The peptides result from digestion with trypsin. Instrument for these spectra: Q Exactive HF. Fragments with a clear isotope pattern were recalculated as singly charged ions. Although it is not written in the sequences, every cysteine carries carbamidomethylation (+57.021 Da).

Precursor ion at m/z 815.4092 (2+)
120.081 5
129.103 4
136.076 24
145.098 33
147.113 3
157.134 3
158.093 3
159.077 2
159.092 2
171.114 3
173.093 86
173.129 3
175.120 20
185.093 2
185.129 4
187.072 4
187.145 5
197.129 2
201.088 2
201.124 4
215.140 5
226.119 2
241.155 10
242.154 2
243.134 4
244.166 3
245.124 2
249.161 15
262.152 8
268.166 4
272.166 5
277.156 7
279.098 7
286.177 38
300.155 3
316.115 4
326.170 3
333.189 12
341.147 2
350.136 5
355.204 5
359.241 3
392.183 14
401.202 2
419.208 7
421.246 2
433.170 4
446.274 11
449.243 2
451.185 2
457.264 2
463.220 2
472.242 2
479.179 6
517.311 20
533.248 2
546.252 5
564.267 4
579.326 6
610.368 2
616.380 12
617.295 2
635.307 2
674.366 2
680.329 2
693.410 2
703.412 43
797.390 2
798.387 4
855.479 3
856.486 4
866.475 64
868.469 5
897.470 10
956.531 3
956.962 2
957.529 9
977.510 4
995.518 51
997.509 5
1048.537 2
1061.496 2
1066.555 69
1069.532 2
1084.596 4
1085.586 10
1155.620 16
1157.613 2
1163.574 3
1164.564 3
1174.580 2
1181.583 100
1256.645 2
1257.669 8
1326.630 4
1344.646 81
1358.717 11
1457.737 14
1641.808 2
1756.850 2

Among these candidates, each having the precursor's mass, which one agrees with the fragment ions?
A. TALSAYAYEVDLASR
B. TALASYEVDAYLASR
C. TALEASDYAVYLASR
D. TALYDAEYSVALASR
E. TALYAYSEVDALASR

Answer: D

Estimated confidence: 0.99
Peak identities:
136.076 → Imm-Y
145.098 → a2
157.134 → internal AL-CO
158.093 → y1-NH3
159.077 → internal AS
171.114 → internal VA
173.093 → b2
175.120 → y1
185.129 → internal AL
187.072 → internal DA
201.088 → internal AE
245.124 → y2-NH3
249.161 → internal LY-CO
262.152 → y2
268.166 → b3-H2O
277.156 → internal LY
279.098 → internal YD
286.177 → b3
316.115 → internal DAE
333.189 → y3
350.136 → internal YDA
392.183 → internal LYD
421.246 → a4
446.274 → y4
449.243 → b4
451.185 → internal AEYS
463.220 → internal ALYD
479.179 → internal YDAE
517.311 → y5
546.252 → b5-H2O
564.267 → b5
616.380 → y6
617.295 → b6-H2O
635.307 → b6
703.412 → y7
866.475 → y8
977.510 → y9-H2O
995.518 → y9
1048.537 → y10-H2O
1066.555 → y10
1163.574 → y11-H2O
1164.564 → y11-NH3
1181.583 → y11
1326.630 → y12-H2O
1344.646 → y12
1457.737 → y13